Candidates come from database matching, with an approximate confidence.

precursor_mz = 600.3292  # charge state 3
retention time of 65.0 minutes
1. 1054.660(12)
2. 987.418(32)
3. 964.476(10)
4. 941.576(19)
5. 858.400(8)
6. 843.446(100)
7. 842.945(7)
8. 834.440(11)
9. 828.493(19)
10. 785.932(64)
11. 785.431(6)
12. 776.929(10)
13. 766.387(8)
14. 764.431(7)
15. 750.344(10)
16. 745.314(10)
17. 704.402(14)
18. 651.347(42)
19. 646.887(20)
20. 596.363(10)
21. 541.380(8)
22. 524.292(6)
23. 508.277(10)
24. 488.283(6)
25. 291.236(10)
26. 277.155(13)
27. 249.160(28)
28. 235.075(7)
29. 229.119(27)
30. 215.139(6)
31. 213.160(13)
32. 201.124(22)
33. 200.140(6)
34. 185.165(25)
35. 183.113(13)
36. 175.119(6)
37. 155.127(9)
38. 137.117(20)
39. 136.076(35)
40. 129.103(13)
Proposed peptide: IDYDTHLLSAEHLK[+8.0142]K[+8.0142], very high
Chemical formula: C68[13C]12H127N17[15N]4O25
Monoisotopic mass: 1797.9596 Da
Explained intensity: 62%
Fragment ions: 136.076: immonium Y, 137.117: y_1-H2O, 155.127: y_1, 201.124: a_2, 229.119: b_2, 291.236: y_2, 524.292: y_13+++, 541.380: y_4, 596.363: y_10++, 646.887: y_11++, 704.402: y_12++, 745.314: b_6, 776.929: y_13-H2O++, 785.932: y_13++, 828.493: y_7, 834.440: y_14-H2O++, 843.446: y_14++, 858.400: b_7, 941.576: y_8, 1054.660: y_9

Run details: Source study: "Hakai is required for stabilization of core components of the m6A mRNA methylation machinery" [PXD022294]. Organism of origin: Drosophila melanogaster. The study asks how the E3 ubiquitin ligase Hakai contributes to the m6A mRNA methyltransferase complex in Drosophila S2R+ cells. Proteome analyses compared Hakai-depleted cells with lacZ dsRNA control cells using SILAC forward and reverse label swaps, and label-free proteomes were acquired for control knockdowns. Sample conditions: strain: S2R+; material: cells; silac mix: Hakai knockdown (heavy) vs lacZ control knockdown (light), forward. Proteins were cut into peptides with trypsin. Acquired on Q Exactive Plus with HCD.